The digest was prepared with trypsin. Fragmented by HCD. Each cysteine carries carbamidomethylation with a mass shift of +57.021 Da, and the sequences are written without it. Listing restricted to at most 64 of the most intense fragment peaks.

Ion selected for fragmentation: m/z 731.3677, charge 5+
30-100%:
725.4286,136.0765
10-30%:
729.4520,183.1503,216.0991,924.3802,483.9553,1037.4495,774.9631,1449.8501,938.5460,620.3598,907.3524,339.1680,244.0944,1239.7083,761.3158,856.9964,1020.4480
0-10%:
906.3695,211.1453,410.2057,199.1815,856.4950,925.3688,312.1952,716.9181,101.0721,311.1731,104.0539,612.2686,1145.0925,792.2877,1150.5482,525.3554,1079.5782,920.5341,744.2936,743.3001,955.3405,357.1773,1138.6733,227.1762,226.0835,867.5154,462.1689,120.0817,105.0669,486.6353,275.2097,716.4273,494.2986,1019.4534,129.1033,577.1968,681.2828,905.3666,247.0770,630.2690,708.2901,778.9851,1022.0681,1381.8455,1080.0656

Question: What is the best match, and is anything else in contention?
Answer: ENLASDMYLISQMDSDQYVPITTVANLDHIKK
Reliability: 99%

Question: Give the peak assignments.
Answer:
275.2097 y2 +KK
525.3554 y4 +HI
867.5154 y7 +NLD
938.5460 y8 +A
1138.6733 y10 +TV
1239.7083 y11 +T
620.3598 y11++
1449.8501 y13 +PI
725.4286 y13++
483.9553 y13+++
774.9631 y14++ +V
856.4950 y15++ +Y
920.5341 y16++ +Q
244.0944 b2 +EN
357.1773 b3 +L
630.2690 b6 +ASD
761.3158 b7 +M
924.3802 b8 +Y
1150.5482 b10 +LI
129.1033 y1-H2O
716.4273 y13-H2O++
716.9181 y13-NH3++
226.0835 b2-H2O
339.1680 b3-H2O
410.2057 b4-H2O
612.2686 b6-H2O
743.3001 b7-H2O
744.2936 b7-NH3
906.3695 b8-H2O
907.3524 b8-NH3
1019.4534 b9-H2O
1020.4480 b9-NH3
216.0991 a2
183.1503 int. PI-CO
199.1815 int. LI-CO
211.1453 int. PI
227.1762 int. LI
247.0770 int. DM
312.1952 int. PIT
462.1689 int. SQMD
101.0721 imm(Q)
104.0539 imm(M)
136.0765 imm(Y)
856.9964 y15++ M+1

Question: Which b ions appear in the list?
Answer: b2, b3, b6, b7, b8 and b10.

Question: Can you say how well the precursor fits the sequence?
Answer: The mass error is +6.0 ppm, as the calculated m/z is 731.3633.

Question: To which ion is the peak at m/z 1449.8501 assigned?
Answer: m/z 1449.8501, ion y13, the last 13 residues (PITTVANLDHIKK), charge 1+.

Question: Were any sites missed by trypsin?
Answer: 1, after K31.